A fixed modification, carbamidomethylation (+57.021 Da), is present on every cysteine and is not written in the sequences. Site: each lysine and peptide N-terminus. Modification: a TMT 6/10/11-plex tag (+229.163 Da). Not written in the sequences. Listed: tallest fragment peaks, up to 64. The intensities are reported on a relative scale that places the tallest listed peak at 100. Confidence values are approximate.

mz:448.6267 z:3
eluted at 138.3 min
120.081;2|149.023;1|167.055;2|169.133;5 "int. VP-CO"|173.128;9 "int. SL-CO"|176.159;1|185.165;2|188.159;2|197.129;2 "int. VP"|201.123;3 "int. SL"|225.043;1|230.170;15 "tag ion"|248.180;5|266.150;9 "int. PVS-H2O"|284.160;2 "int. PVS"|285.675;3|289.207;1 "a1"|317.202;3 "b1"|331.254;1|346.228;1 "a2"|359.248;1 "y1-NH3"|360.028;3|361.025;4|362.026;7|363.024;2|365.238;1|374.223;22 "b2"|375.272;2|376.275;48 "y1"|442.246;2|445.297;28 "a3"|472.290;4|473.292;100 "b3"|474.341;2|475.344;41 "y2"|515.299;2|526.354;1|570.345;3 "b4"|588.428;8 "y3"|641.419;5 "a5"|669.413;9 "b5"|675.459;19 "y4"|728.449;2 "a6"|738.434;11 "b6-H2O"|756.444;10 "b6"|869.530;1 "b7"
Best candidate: SGVPVSLVK
Confidence: very strong, 99%
Alternative assignments: nothing close
Theoretical neutral mass: 1342.8590 Da; Matched intensity: 88%; Backbone bonds with an ion: 8 of 8; Taxon: Homo sapiens; Observed mass: 1342.858 Da; Residues the ladder does not order: none

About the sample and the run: Material from Homo sapiens was analysed. Recorded for this sample: material: lung tissue; clinical group: never-smoker lung adenocarcinoma without EGFR or ALK alteration; extract: tryptic peptides, high-pH reversed-phase fraction, global proteome; fraction: 19. Digested with trypsin. Which instrument and fragmentation? Q Exactive and HCD.